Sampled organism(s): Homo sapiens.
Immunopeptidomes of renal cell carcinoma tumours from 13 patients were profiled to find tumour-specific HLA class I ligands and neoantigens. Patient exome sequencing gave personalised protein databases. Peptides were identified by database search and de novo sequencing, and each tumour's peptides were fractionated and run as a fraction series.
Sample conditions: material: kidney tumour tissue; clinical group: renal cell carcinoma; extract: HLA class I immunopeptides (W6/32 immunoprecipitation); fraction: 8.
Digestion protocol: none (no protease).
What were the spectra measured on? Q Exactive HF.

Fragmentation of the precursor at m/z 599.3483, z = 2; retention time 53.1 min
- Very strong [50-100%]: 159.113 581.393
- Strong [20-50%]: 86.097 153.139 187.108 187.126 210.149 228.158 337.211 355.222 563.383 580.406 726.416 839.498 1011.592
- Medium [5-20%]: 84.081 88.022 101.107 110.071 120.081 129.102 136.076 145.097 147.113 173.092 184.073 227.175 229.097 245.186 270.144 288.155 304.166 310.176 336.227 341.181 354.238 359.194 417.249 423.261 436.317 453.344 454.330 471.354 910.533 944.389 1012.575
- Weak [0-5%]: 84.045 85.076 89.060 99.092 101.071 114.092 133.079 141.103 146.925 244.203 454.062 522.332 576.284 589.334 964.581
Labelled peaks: 159.113 a2, 726.416 y6, 86.097 immonium L/I, 187.108 b2, 839.498 y7, 1011.592 y9, 129.102 y1-H2O, 341.181 b4-H2O, 84.081 immonium K-NH3, 120.081 immonium F, 310.176 y2, 423.261 y3, 304.166 int. GFV, 136.076 immonium Y, 270.144 b3-H2O, 147.113 y1, 910.533 y8, 288.155 b3, 417.249 int. LGFV, 359.194 b4, 101.107 immonium K, 522.332 y4
Peptide: SVTALGFVLYK
Est. probability: 0.99
Modified residues: none
Calculated mass: 1196.6805 Da
Error: +1.3 ppm
Bonds covered: 8 of 10
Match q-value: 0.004
Source protein: Amine oxidase [flavin-containing] A (MAOA, P21397)
Protein's organism: Homo sapiens
Order taken from the database: S1-V2, G6-F7